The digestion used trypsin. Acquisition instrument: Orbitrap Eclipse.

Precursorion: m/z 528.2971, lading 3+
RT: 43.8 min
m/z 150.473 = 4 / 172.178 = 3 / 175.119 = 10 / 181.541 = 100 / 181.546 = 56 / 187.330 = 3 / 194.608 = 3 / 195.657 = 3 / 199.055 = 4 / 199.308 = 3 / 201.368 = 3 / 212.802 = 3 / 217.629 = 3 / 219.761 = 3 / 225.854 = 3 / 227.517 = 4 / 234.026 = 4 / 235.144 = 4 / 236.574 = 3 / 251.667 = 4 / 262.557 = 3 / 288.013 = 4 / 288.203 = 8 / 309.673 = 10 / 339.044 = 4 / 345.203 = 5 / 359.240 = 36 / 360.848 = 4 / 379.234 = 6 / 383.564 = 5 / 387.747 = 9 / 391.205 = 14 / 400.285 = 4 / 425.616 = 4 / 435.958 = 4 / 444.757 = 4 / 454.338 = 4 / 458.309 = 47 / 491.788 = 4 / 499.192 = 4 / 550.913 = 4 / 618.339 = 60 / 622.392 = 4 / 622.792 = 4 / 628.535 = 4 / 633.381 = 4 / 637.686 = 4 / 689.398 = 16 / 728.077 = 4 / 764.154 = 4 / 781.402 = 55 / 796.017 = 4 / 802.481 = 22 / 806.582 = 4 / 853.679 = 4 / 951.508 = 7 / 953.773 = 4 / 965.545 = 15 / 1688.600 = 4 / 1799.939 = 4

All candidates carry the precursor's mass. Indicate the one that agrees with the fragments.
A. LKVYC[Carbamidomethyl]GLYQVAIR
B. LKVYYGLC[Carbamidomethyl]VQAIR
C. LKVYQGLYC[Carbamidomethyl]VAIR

LKVYQGLYC[Carbamidomethyl]VAIR (C).

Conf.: high, 99%
What each peak is: y1 175.119, y2 288.203, y3 359.240, y4 458.309, y5 618.339, y5²⁺ 309.673, y6 781.402, y6²⁺ 391.205, y8 951.508, b6 689.398, b6²⁺ 345.203, b7 802.481, b8 965.545